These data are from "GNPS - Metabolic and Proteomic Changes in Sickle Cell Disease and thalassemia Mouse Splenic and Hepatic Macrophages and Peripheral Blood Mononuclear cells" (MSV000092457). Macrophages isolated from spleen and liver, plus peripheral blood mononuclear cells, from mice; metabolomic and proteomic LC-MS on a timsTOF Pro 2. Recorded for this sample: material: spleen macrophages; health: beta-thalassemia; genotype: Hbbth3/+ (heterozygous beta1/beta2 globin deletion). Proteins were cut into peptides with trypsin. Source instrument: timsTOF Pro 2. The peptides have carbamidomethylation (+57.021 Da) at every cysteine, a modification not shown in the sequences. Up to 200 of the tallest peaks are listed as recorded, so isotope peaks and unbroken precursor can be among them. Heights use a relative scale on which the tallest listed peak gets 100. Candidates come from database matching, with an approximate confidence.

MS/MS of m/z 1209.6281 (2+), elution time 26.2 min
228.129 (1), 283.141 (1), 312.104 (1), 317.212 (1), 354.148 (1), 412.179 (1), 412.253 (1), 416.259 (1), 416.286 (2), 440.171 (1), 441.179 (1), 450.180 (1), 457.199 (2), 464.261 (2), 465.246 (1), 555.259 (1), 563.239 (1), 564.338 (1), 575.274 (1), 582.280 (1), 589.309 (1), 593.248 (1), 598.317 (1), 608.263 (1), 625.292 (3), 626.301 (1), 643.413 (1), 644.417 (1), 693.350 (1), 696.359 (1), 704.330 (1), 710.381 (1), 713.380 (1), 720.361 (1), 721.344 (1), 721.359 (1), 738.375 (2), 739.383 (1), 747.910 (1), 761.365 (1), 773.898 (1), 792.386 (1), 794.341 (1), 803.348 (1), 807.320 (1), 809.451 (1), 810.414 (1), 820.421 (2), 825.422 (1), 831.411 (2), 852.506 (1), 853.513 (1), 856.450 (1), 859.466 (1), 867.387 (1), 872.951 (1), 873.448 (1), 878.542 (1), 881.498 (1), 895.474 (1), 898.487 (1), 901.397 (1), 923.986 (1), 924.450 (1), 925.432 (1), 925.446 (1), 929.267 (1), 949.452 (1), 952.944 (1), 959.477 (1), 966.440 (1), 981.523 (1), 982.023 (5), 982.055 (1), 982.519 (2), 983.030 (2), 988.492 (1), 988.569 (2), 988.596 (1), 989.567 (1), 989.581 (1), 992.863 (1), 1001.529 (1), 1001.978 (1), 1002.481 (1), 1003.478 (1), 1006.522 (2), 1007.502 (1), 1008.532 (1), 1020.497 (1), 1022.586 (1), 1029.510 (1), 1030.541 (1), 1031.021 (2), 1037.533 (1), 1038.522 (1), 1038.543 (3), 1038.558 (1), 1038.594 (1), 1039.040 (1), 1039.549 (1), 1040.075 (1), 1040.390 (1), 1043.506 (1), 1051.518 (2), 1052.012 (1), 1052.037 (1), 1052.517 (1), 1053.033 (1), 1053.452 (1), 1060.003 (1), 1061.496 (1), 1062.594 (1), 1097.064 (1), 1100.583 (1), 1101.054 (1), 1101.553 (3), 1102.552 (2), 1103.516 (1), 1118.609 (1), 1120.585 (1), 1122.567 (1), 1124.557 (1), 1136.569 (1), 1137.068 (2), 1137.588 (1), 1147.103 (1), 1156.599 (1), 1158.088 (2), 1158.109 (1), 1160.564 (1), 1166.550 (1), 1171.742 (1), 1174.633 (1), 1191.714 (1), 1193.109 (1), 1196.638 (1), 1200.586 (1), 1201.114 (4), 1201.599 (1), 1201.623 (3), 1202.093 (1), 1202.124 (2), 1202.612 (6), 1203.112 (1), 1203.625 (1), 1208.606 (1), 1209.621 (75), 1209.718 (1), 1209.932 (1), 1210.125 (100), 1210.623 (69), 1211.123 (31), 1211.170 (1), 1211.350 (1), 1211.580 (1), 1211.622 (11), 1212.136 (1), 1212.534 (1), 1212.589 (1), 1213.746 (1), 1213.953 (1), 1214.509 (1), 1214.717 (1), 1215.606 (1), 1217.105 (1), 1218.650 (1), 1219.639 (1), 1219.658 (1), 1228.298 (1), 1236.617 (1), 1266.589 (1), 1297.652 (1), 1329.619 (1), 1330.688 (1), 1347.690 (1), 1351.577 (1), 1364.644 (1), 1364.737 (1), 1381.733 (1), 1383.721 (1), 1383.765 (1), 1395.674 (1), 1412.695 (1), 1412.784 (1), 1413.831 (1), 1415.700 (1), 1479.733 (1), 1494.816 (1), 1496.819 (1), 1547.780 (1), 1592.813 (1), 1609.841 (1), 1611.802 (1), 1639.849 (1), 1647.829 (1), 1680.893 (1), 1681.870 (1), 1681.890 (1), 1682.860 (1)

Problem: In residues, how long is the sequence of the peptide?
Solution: The peptide has 22 residues.

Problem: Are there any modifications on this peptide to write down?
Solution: No, there is none to report.

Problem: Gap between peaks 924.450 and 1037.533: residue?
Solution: The observed gap, 113.083, agrees with the residue mass of leucine or isoleucine (L/I), 113.084.

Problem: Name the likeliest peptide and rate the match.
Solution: NIDNPAIADIYTEHAHQVVVAK, 99%

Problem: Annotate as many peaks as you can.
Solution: 317.212 y(3) | 416.286 y(4) | 643.413 y(6) | 988.569 y(9) | 1218.650 y(11) | 1381.733 y(12) | 1494.816 y(13) | 747.910 y(13)²⁺ | 1609.841 y(14) | 1680.893 y(15) | 981.523 y(18)²⁺ | 1038.543 y(19)²⁺ | 457.199 b(4) | 625.292 b(6) | 738.375 b(7) | 924.450 b(9) | 1037.533 b(10) | 1200.586 b(11) | 1001.978 b(18)²⁺ | 1051.518 b(19)²⁺ | 1101.054 b(20)²⁺ | 1136.569 b(21)²⁺ | 1100.583 y(10)-NH3 | 1592.813 y(14)-NH3 | 923.986 y(17)-H2O²⁺ | 440.171 b(4)-NH3 | 608.263 b(6)-NH3 | 720.361 b(7)-H2O | 721.344 b(7)-NH3 | 792.386 b(8)-NH3 | 1020.497 b(10)-NH3 | 1412.695 b(13)-H2O | 710.381 a(7) | 1201.114 precursor-NH3²⁺ | 1209.621 precursor²⁺ | 283.141 internal-NPA | 464.261 internal-HQVV | 626.301 b(6) M+1 | 644.417 y(6) M+1 | 721.359 b(7)-H2O M+1 | 739.383 b(7) M+1 | 925.446 b(9) M+1 | 989.567 y(9) M+1 | 989.581 y(9) M+1 | 1002.481 b(18)²⁺ M+1 | 1039.040 y(19)²⁺ M+1 | 1039.549 y(19)²⁺ M+2 | 1052.012 b(19)²⁺ M+1 | 1052.517 b(19)²⁺ M+2 | 1101.553 b(20)²⁺ M+1 | 1201.599 b(11) M+1 | 1201.623 precursor-NH3²⁺ M+1 | 1202.124 precursor-NH3²⁺ M+2 | 1210.125 precursor²⁺ M+1 | 1210.623 precursor²⁺ M+2 | 1211.123 precursor²⁺ M+3 | 1681.890 y(15) M+1

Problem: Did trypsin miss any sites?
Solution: No site was missed.

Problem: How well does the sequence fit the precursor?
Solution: The calculated m/z comes out at 1209.6242, for an error of +3.2 ppm.